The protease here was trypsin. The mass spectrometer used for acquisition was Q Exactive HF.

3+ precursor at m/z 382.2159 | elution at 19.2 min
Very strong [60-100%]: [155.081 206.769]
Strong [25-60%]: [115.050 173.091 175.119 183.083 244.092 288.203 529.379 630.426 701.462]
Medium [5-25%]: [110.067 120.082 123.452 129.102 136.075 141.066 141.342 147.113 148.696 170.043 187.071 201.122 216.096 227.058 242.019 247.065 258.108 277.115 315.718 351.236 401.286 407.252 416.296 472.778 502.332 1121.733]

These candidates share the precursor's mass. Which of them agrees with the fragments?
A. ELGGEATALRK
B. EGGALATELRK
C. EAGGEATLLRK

EAGGEATLLRK, candidate C.

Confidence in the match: confident
Matched peaks: 129.102 y(1)-H2O; 147.113 y(1); 173.091 a(2); 244.092 int GGE; 258.108 b(3); 315.718 y(5)(2+); 351.236 y(6)(2+); 416.296 y(3); 472.778 y(9)(2+); 529.379 y(4); 630.426 y(5); 701.462 y(6)